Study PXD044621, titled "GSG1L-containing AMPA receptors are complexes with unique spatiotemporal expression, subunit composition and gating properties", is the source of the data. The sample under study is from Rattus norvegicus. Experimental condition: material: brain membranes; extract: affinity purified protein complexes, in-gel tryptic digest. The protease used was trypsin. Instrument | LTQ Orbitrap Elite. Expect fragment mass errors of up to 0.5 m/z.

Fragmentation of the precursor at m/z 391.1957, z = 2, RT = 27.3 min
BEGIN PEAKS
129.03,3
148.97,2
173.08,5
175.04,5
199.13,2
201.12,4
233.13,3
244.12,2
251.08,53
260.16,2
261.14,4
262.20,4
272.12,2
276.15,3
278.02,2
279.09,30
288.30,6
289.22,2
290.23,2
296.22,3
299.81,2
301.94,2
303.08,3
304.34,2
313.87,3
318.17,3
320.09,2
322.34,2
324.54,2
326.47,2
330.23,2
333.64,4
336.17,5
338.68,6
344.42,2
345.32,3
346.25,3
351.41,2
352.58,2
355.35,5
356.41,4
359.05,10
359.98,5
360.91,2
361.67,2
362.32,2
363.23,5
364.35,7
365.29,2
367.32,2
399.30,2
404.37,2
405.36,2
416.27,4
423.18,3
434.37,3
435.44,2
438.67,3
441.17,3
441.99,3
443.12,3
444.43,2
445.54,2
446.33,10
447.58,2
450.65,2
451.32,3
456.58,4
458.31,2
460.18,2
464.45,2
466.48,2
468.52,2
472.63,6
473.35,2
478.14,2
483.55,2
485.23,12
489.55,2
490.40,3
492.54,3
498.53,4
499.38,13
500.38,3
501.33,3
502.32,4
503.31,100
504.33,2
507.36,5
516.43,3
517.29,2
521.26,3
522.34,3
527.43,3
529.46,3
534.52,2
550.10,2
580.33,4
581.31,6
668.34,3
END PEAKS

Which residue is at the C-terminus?
Arginine, symbol R.

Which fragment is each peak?
503.31 y5
251.08 a2
279.09 b2
485.23 y5-18
446.33 y4
359.05 y3
288.30 y2
336.17 b3
175.04 y1
261.14 b2-18
318.17 b3-18
423.18 b4
504.33 y5 iso1

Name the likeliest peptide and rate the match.
DYGSALR
Certainty: 98%